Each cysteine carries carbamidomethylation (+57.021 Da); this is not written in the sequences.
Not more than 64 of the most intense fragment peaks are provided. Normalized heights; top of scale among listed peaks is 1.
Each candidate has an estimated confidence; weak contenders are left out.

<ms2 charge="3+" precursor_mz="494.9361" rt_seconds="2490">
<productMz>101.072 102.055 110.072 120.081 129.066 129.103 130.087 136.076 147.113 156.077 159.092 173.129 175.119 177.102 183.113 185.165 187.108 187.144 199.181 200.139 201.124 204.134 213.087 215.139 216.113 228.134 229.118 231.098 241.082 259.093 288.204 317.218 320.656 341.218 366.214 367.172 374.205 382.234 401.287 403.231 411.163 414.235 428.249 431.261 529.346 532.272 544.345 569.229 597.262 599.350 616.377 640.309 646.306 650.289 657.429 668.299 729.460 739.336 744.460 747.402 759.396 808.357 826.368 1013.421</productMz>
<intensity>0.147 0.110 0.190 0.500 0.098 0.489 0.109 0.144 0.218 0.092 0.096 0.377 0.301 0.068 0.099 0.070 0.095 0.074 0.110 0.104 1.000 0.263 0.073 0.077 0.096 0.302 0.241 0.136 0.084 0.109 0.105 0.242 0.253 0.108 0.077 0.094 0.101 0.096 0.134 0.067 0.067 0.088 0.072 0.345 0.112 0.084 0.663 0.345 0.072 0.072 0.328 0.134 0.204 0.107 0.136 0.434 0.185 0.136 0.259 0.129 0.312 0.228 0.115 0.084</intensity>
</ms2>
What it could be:
- ASAHSDVASIINLGK, 0.99
Modified residues: none; Formula: C63H107N19O22; Monoisotopic mass: 1481.7838 Da; Precursor error: +1.8 ppm; Matched intensity: 40%; Bond coverage: 10 of 14; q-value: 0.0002; From protein: Carboxypeptidase B-like (LOC116306475, A0A6P8IYZ4); Neutral mass: 1481.786 Da; Peptide ends: one end was not made by the enzyme; Stretches of unproven order: A1-H4, S5-D6
Assigned peaks:
m/z 544.345: y5
m/z 129.103: y1-H2O
m/z 668.299: b7
m/z 431.261: y4
m/z 569.229: b6
m/z 204.134: y2
m/z 744.460: y7
m/z 317.218: y3
m/z 808.357: b9-H2O
m/z 147.113: y1
m/z 110.072: Imm-H
m/z 739.336: b8
m/z 657.429: y6
m/z 826.368: b9
m/z 130.087: y1-NH3
m/z 341.218: int IIN
m/z 650.289: b7-H2O
m/z 187.108: y2-NH3
m/z 367.172: b4
m/z 414.235: y4-NH3
m/z 428.249: int SIIN
m/z 411.163: int AHSD

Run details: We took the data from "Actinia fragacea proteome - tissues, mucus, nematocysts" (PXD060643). This sample is of Actinia fragacea origin. The sample was digested using trypsin. The spectra come from Q Exactive HF, and fragmentation was by HCD.